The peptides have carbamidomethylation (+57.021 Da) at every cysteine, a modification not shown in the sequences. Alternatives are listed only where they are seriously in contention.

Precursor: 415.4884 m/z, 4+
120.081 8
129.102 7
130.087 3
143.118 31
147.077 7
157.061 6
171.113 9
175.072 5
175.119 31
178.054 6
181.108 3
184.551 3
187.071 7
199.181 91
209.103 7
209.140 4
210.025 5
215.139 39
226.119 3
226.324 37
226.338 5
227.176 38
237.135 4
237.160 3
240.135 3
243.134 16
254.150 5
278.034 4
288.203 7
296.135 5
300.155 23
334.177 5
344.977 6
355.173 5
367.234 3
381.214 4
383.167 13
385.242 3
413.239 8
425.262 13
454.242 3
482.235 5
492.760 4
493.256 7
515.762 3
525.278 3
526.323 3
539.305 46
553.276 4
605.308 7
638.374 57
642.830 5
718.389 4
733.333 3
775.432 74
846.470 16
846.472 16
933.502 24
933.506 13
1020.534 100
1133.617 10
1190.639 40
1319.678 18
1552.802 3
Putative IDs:
1. LLLEGISSAHVNHLR, high
PTMs: none
Calculated monoisotopic mass: 1657.9264 Da
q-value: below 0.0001
Protein: Endophilin-B2 (Sh3glb2, Q5PPJ9)
Residues: 241-255
Organism: Rattus norvegicus
Matched peaks:
m/z 1020.534: y9
m/z 199.181: a2
m/z 775.432: y6
m/z 638.374: y5
m/z 539.305: y4
m/z 1190.639: y11
m/z 215.139: internal LE-CO
m/z 227.176: b2
m/z 175.119: y1
m/z 143.118: internal GI-CO
m/z 933.502: y8
m/z 300.155: internal LEG
m/z 1319.678: y12
m/z 243.134: internal LE
m/z 846.470: y7
m/z 383.167: internal SSAH
m/z 425.262: y3
m/z 1133.617: y10
m/z 171.113: internal GI
m/z 413.239: internal LLEG
m/z 187.071: internal EG
m/z 209.103: internal AH
m/z 288.203: y2
m/z 147.077: internal SS-CO
m/z 157.061: internal SS-H2O
m/z 296.135: internal SAH
m/z 175.072: internal SS
m/z 209.140: internal HV-CO
m/z 237.135: internal HV
m/z 181.108: internal AH-CO
m/z 526.323: b5

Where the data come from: Species sampled: Rattus norvegicus. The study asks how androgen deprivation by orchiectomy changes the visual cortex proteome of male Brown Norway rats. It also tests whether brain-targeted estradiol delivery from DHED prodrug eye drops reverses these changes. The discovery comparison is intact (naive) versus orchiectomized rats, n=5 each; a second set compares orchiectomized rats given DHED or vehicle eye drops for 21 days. The sample: strain: Brown Norway; material: visual cortex; treatment: orchiectomy. The proteins underwent trypsin digestion. Spectra from Orbitrap Exploris 480.